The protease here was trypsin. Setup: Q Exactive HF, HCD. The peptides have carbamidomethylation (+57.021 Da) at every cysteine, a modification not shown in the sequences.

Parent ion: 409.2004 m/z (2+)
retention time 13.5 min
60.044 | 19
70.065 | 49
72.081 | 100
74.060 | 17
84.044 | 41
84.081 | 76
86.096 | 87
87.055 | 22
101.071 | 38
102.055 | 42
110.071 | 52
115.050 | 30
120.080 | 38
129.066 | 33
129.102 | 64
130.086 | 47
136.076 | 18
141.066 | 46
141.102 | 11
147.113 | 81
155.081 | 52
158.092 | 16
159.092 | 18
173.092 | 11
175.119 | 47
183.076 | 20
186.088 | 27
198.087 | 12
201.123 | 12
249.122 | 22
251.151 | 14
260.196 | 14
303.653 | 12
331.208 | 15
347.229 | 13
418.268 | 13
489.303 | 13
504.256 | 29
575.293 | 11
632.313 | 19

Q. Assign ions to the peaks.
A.
ion	m/z
immonium K-NH3	84.08
a2	87.06
b2	115.05
y1-H2O	129.10
y1-NH3	130.09
y1	147.11
a3	158.09
immonium W	159.09
b3	186.09
y5	504.26
y6	575.29
y7	632.31

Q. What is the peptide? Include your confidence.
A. GGAGAGGGWK
Conf.: 0.99

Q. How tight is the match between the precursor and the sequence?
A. The m/z calculates to 409.2012, so the error is -2.0 ppm.

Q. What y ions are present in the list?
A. y1, y5, y6 and y7.

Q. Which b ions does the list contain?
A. b2 and b3.